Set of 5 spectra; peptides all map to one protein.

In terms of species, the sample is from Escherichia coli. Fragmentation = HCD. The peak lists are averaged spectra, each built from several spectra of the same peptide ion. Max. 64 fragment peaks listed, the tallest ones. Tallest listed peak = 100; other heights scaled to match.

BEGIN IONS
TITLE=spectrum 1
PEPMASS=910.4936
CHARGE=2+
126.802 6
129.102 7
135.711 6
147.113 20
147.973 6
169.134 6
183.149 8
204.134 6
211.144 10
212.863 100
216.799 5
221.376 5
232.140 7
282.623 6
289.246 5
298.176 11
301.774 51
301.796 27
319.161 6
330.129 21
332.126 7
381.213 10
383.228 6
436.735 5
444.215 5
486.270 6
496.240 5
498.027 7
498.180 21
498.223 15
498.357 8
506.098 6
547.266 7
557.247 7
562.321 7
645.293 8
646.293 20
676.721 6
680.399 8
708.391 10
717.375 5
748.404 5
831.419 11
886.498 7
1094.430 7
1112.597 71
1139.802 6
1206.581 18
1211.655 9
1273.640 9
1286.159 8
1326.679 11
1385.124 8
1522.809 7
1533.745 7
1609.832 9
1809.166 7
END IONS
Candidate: LPSPVDVPAINGILDDGK (confidence 99%)
Fragment matches: 129.102 (y1-H2O), 147.113 (y1), 183.149 (a2), 204.134 (y2), 211.144 (b2), 298.176 (b3), 319.161 (y3), 381.213 (internal PSPV), 496.240 (internal PSPVD), 547.266 (y5), 680.399 (a7), 708.391 (b7), 717.375 (y7), 831.419 (y8), 1112.597 (y11), 1211.655 (y12), 1326.679 (y13), 1522.809 (y15), 1609.832 (y16)

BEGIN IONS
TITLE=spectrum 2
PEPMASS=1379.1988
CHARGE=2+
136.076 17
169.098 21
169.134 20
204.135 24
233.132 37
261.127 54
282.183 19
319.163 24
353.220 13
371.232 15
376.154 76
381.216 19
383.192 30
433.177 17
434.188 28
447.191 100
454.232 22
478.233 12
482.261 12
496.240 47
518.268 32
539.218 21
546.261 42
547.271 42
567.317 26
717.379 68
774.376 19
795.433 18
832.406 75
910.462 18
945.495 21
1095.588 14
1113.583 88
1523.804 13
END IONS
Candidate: M[Oxidation]LDAVIDYLPSPVDVPAIN[Deamidated]GILDDGK (confidence 99%)
Fragment matches: 136.076 (imm. Y), 169.098 (internal PA), 204.135 (y2), 233.132 (a2), 261.127 (b2), 282.183 (internal PAI), 319.163 (y3), 376.154 (b3), 381.216 (internal PSPV), 383.192 (b4-CH4SO), 434.188 (y4), 447.191 (b4), 454.232 (internal PAIN[Deamidated]G), 482.261 (b5-CH4SO), 496.240 (internal PSPVD), 518.268 (a5), 546.261 (b5), 547.271 (y5), 567.317 (internal PAIN[Deamidated]GI), 717.379 (y7), 774.376 (b7), 832.406 (y8), 945.495 (y9), 1113.583 (y11), 1523.804 (y15)

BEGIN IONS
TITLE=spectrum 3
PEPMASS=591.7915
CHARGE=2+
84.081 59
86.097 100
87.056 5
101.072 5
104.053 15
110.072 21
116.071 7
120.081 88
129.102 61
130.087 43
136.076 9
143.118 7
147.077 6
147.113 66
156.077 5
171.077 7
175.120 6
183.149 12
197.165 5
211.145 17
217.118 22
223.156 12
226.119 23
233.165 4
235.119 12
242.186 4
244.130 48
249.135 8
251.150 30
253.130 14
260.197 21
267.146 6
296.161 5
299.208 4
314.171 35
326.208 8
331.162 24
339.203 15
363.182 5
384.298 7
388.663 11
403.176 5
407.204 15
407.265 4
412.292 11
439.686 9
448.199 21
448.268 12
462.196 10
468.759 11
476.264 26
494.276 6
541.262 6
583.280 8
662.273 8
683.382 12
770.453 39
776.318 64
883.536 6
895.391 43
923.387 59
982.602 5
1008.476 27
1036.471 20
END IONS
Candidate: MDRMGANFLK (confidence 99%)
Fragment matches: 84.081 (imm. K-NH3), 86.097 (imm. L/I), 87.056 (imm. N), 104.053 (imm. M), 120.081 (imm. F), 129.102 (y1-H2O), 130.087 (y1-NH3), 147.113 (y1), 242.186 (y2-H2O), 260.197 (y2), 388.663 (b7^2), 403.176 (b3), 407.265 (y3), 462.196 (b8^2), 468.759 (y8^2), 583.280 (parent-NH3^2), 662.273 (b6), 776.318 (b7), 895.391 (a8), 923.387 (b8), 1008.476 (a9), 1036.471 (b9)

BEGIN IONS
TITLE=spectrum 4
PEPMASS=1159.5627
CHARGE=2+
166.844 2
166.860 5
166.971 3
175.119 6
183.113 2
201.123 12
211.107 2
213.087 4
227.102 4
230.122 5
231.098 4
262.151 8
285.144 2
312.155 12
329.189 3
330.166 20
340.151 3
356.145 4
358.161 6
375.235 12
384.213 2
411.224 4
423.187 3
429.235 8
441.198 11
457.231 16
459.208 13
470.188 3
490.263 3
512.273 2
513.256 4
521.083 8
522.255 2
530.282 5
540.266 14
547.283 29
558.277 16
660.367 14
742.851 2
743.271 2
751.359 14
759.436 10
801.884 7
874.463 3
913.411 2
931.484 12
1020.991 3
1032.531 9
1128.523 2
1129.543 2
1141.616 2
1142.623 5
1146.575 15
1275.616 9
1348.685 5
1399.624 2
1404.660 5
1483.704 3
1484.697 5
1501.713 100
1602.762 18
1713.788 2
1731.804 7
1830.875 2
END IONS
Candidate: MKVEVETPEENTGDVIGDLSR (confidence 99%)
Fragment matches: 175.119 (y1), 183.113 (internal LS-H2O), 201.123 (internal LS), 213.087 (internal ET-H2O), 227.102 (internal PE), 231.098 (internal ET), 262.151 (y2), 312.155 (internal VET-H2O), 330.166 (internal VET), 340.151 (internal EVE-H2O), 356.145 (internal PEE), 358.161 (internal EVE), 375.235 (y3), 457.231 (internal VEVE), 459.208 (internal EVET), 470.188 (internal PEEN), 490.263 (y4), 547.283 (y5), 660.367 (y6), 742.851 (y14-NH3^2), 751.359 (y14^2), 759.436 (y7), 801.884 (y15^2), 874.463 (y8), 931.484 (y9), 1020.991 (y19-H2O^2), 1032.531 (y10), 1129.543 (y11-NH3), 1146.575 (y11), 1275.616 (y12), 1404.660 (y13), 1483.704 (y14-H2O), 1484.697 (y14-NH3), 1501.713 (y14), 1602.762 (y15), 1713.788 (y16-H2O), 1731.804 (y16), 1830.875 (y17)

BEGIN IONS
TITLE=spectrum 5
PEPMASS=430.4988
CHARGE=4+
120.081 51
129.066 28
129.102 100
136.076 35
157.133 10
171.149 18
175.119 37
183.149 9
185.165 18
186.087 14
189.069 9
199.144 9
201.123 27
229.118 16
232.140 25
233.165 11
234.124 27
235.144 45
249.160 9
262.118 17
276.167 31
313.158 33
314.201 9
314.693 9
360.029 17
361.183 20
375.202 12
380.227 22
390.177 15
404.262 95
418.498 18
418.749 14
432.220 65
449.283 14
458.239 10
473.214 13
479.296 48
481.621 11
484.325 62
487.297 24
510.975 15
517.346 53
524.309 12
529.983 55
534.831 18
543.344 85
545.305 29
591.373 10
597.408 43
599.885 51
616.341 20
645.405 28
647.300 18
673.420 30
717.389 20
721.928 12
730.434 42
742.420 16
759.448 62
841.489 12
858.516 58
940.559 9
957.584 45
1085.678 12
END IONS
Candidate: MGANFLKVVNQIKTR (confidence 99%)
Fragment matches: 120.081 (imm. F), 129.066 (internal GA), 171.149 (internal VV-CO), 175.119 (y1), 186.087 (internal AN), 189.069 (b2), 199.144 (internal VV), 234.124 (internal NF-CO), 262.118 (internal NF), 276.167 (y2), 314.201 (y5-H2O^2), 314.693 (y5-NH3^2), 375.202 (internal NFL), 380.227 (y6^2), 390.177 (internal GANF), 404.262 (y3), 449.283 (y11^3), 479.296 (y8^2), 487.297 (y12^3), 510.975 (y13^3), 517.346 (y4), 529.983 (y14^3), 534.831 (y9-NH3^2), 543.344 (y9^2), 591.373 (y10-NH3^2), 599.885 (y10^2), 645.405 (y5), 673.420 (y11^2), 721.928 (y12-NH3^2), 730.434 (y12^2), 742.420 (y6-NH3), 759.448 (y6), 841.489 (y7-NH3), 858.516 (y7), 940.559 (y8-NH3), 957.584 (y8), 1085.678 (y9)

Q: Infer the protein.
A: Elongation factor G (fusA, P0A6M8).

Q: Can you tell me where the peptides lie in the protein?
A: MDRMGANFLK (144-153), MGANFLKVVNQIKTR (147-161), MLDAVIDYLPSPVDVPAINGILDDGK (278-303), LPSPVDVPAINGILDDGK (286-303), MKVEVETPEENTGDVIGDLSR (617-637).

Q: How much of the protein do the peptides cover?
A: 65 out of 704 residues (9%).